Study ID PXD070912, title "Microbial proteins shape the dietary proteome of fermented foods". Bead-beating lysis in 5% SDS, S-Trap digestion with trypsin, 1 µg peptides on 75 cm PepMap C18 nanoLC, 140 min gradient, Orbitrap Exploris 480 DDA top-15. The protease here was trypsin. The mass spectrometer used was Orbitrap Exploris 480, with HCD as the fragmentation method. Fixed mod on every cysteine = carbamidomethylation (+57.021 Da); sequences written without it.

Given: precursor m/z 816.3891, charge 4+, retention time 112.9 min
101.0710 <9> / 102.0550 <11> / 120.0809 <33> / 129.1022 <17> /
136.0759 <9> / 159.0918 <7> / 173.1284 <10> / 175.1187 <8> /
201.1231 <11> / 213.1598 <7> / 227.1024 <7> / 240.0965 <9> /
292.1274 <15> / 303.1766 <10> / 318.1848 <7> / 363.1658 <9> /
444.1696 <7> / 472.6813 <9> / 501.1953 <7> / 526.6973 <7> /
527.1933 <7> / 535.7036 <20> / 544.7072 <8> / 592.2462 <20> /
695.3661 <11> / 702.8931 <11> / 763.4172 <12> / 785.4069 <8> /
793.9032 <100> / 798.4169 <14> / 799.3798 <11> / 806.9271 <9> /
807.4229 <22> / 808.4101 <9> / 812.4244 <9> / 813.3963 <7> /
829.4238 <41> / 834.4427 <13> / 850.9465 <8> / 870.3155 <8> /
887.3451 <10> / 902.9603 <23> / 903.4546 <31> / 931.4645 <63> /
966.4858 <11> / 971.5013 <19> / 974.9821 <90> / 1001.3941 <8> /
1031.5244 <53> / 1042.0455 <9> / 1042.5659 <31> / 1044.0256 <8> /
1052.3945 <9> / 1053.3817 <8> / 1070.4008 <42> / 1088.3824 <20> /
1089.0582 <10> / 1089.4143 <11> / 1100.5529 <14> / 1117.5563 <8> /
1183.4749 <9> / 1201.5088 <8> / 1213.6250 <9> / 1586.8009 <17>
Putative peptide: QQEEENEGGSILSGFAPEFLEHAFVVDRQ
Assignment confidence: almost certain, 99%
Could also be: nothing close
Theoretical neutral mass: 3261.5214 Da
Mass error: +1.8 ppm
Share of listed intensity explained: 66%
Bond coverage: 14 of 28
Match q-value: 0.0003
Residues the ladder does not order: Q1-E7, S10-I11, P17-F19, F24-D27, R28-Q29
Interpreted peaks: 101.0710 [a1], 102.0550 [imm. E], 120.0809 [imm. F], 173.1284 [int(SI-28)], 201.1231 [int(SI)], 227.1024 [int(PE)], 240.0965 [b2-17], 292.1274 [int(SGF)], 303.1766 [y2], 318.1848 [int(AFV)], 363.1658 [int(SGFA)], 763.4172 [y6], 793.9032 [y13^2], 829.4238 [y14^2], 834.4427 [y7], 870.3155 [b7-17], 887.3451 [b7], 902.9603 [y15^2], 903.4546 [y15^2 iso1], 931.4645 [y16^2], 966.4858 [y17-17^2], 971.5013 [y8], 974.9821 [y17^2], 1001.3941 [b9], 1031.5244 [y18^2], 1070.4008 [b10-18], 1100.5529 [y9], 1183.4749 [b11-18], 1201.5088 [b11], 1213.6250 [y10], 1586.8009 [y13]